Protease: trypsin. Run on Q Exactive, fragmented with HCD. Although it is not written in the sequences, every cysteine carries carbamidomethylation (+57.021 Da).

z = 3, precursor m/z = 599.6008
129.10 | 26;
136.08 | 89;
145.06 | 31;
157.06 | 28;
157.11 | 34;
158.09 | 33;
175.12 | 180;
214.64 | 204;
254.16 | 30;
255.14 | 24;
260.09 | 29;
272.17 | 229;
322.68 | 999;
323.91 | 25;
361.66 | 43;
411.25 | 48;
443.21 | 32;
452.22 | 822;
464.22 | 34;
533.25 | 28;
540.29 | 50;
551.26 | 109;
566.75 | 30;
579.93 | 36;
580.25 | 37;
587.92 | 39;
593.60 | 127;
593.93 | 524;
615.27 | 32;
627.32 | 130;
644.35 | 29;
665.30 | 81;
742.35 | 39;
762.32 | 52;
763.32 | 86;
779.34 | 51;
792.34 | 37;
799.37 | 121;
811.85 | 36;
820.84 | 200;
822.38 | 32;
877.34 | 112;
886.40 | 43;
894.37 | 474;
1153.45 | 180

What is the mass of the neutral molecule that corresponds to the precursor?
It is 1795.781 Da, since (m/z − 1.00728) × 3 gives that value.

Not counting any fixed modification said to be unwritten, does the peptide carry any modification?
No, there is none to report.

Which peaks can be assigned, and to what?
y1 = 175.12; y2 = 272.17; y3 2+ = 214.64; y5 = 644.35; y5 2+ = 322.68; y8 2+ = 452.22; y11 2+ = 566.75; y15 2+ = 792.34; y16 2+ = 820.84; b4 = 464.22; b5 = 551.26; b6 = 665.30; b7 2+ = 361.66; b8 = 779.34; b9 = 894.37; b12 = 1153.45; b15 2+ = 763.32; b16 2+ = 811.85; y1-H2O = 157.11; y1-NH3 = 158.09; y2-H2O = 254.16; y2-NH3 = 255.14; y3-NH3 = 411.25; y4-NH3 = 540.29; y5-NH3 = 627.32; y6-NH3 = 742.35; y7-NH3 = 799.37; y8-NH3 = 886.40; y8-H2O 2+ = 443.21; y12-NH3 2+ = 615.27; b5-H2O = 533.25; b8-NH3 = 762.32; b9-NH3 = 877.34; precursor-H2O 3+ = 593.60; precursor-NH3 3+ = 593.93; internal GS = 145.06; internal GDS = 260.09; imm(Y) = 136.08

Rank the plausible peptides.
RGSYSNGGDSGDSERPR (0.99)

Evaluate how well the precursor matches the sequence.
The deviation from the calculated m/z of 599.6017 is -1.6 ppm.

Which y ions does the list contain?
y1, y2, y3, y5, y8, y11, y15 and y16.